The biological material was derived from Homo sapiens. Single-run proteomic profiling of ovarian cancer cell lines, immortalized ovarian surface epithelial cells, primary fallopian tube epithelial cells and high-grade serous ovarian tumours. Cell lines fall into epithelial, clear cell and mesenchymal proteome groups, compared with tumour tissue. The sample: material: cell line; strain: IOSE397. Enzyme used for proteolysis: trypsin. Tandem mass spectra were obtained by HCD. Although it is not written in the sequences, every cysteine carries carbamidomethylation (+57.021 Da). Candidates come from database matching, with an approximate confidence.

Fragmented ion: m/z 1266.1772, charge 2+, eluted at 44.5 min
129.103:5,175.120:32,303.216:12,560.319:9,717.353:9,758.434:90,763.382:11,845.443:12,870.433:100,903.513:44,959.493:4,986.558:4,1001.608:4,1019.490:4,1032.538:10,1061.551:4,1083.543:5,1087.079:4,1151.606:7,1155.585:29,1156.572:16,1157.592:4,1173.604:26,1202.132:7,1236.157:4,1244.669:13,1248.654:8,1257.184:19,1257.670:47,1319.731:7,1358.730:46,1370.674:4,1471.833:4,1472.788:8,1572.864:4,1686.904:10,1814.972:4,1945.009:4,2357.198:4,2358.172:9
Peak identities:
175.120	y1 +R
303.216	y2 +K
560.319	y4 +QE
1032.538	y8
1358.730	y11 +PTK
1471.833	y12 +L
1572.864	y13 +T
1686.904	y14 +N
1814.972	y15 +K
1087.079	y18++ +TQE
1151.606	y19++ +E
1202.132	y20++ +T
717.353	b6
845.443	b7 +K
959.493	b8 +N
1173.604	b10 +TL
2357.198	b20
1244.669	y10-NH3
1155.585	b10-H2O
1156.572	b10-NH3
1257.184	precursor-H2O++
1257.670	precursor-NH3++
Best candidate: KTETQEKNTLPTKETIEQEKR (confidence 99%)
Modified residues: none | Precursor mass error: +6.3 ppm | Intensity explained: 51% | Source protein: Thymosin beta-10 (TMSB10, P63313) | Taxon: Homo sapiens | Order not shown by the fragments: T4-E6, P11-K13, E14-E17, Q18-E19